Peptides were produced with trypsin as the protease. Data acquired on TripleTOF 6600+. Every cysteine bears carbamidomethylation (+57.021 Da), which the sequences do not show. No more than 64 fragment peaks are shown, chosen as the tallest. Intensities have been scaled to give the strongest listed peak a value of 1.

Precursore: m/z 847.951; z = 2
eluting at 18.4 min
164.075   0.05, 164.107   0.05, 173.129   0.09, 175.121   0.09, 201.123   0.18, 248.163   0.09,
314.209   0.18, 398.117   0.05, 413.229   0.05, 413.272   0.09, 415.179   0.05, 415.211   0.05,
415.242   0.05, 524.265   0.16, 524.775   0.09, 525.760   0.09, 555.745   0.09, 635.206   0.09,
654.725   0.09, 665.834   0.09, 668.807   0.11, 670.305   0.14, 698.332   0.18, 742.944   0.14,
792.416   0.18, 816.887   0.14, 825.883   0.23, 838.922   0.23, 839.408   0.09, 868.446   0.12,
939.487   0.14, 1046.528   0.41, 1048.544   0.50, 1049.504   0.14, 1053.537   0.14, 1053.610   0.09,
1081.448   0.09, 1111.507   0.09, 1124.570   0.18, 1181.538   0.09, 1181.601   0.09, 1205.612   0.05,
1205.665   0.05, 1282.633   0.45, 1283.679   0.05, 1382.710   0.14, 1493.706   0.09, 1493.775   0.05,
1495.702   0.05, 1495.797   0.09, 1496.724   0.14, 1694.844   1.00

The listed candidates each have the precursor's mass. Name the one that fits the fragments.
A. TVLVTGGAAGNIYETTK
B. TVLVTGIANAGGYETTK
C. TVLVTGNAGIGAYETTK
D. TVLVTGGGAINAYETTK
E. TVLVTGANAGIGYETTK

Best fit: E
The matched b and y ions number 8 for A, 8 for B, 8 for C, 8 for D and 11 for E.

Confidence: very high, 99%
Identified fragments: y2 +TK = 248.163 | y6 = 698.332 | y8 +GI = 868.446 | y9 +A = 939.487 | y10 +N = 1053.537 | y11 +A = 1124.570 | y12 +G = 1181.601 | y13 +T = 1282.633 | b2 +TV = 201.123 | b3 +L = 314.209 | b4 +V = 413.272 | a2 = 173.129